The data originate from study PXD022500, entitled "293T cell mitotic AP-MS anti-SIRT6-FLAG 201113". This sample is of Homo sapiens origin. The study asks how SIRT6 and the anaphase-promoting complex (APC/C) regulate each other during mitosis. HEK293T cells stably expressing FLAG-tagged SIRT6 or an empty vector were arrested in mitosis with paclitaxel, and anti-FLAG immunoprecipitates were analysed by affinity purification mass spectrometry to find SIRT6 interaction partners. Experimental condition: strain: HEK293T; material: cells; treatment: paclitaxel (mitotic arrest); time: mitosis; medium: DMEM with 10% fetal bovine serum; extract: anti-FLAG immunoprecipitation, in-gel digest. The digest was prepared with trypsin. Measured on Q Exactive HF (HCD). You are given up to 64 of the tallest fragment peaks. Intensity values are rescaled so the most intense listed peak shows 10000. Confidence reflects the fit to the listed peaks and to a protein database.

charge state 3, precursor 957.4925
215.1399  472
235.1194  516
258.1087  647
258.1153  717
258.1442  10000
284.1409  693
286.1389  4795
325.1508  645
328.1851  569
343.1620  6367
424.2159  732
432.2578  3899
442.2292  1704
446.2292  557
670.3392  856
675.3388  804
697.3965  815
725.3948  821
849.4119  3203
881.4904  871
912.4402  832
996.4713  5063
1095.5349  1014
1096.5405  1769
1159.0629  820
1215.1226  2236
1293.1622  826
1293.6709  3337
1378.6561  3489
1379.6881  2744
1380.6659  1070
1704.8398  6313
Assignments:
  432.2578 y4
  675.3388 y7
  849.4119 y9
  996.4713 y10
  1095.5349 y11
  1378.6561 y13
  1704.8398 y16
  1215.1226 y22++
  1293.1622 y24++
  286.1389 b2
  343.1620 b3
  442.2292 b4
  670.3392 b6
  912.4402 y17-H2O++
  325.1508 b3-H2O
  424.2159 b4-H2O
  258.1442 a2
  235.1194 HP internal
  284.1409 PW internal
  328.1851 VLD internal
Ranking:
1. (cam)-DLGVLDVIFHPTQPWVFSSGADGTVR | 25%
2. D(cam)LGVLDVIFHPTQPWVFSSGADGTVR | 10%
The fragments leave the site open.
Precursor neutral mass: 2869.456 Da